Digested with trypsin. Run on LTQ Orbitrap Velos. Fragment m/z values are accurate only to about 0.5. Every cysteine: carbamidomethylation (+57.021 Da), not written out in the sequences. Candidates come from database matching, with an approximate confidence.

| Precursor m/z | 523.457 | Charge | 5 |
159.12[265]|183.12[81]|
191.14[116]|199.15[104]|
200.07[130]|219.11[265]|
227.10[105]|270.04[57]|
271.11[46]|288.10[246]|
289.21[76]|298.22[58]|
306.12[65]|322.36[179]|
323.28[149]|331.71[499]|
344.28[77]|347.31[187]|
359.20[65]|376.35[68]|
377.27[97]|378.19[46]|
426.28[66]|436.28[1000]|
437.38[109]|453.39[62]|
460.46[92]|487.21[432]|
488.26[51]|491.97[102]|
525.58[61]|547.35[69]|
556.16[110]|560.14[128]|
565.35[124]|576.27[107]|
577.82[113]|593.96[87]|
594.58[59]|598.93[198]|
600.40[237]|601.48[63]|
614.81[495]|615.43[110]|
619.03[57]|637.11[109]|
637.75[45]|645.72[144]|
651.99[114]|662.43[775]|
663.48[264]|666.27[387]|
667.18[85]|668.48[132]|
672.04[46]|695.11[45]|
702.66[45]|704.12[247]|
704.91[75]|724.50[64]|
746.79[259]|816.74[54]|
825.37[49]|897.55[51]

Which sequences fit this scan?
1) GTFAQLSELHCDKLHVDPENFR (0.99)

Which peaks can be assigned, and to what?
  436.28 y_3
  662.43 y_5
  331.71 y_5²⁺
  487.21 b_5-H2O
  666.27 y_16³⁺
  159.12 b_2
  663.48 y_5 iso1
  288.10 b_3-H2O
  600.40 b_6-H2O
  322.36 y_2
  565.35 y_4
  437.38 y_3 iso1
  637.11 y_15³⁺
  377.27 b_4
  547.35 y_4-H2O
  306.12 b_3
  359.20 b_4-H2O
  601.48 b_6-H2O iso1

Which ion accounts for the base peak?
m/z 436.28 is identified as y_3, representing the last 3 residues (NFR), charge 1+.

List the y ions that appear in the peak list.
y2, y3, y4, y5, y15 and y16.

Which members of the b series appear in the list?
b2, b3 and b4.